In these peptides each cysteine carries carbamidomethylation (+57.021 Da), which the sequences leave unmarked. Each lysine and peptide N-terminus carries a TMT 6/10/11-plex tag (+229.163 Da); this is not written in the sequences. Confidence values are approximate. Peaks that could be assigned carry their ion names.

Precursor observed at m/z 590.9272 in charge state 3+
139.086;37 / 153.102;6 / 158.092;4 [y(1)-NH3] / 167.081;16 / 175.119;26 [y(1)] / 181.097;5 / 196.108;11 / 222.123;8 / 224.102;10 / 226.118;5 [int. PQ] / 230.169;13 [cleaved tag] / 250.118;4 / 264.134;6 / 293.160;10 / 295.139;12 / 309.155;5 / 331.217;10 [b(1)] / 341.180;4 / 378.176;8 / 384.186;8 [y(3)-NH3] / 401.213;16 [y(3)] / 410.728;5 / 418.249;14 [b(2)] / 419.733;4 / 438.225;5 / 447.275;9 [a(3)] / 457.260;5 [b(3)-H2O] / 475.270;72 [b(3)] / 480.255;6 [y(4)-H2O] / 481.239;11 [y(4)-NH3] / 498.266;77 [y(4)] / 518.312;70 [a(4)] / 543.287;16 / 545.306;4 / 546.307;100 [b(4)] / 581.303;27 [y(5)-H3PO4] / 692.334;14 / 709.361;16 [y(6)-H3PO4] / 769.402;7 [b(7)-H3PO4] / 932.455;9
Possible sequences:
1) TSGAPGS(ph)PQT(ph)PPER (99%)
Chemical formula: C65[13C]4H114N19[15N]O30P2 | Calculated monoisotopic mass: 1769.7590 Da | Intensity explained: 71% | Backbone bonds with an ion: 7 of 13 | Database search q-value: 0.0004 | Source protein: Protein HEXIM2 (HEXIM2, Q96MH2) | Organism: Homo sapiens | Order not fixed by the main ion series: P5-T10, P12-E13

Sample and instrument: Biological source: Homo sapiens. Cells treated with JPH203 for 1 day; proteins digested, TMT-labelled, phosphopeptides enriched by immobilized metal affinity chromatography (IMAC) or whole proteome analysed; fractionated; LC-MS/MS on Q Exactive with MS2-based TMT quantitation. Recorded for this sample: strain: KKU-100; material: biliary tract cancer cells; extract: IMAC phosphopeptide enrichment. Protease for the digest: trypsin. Instrument for these spectra: Q Exactive.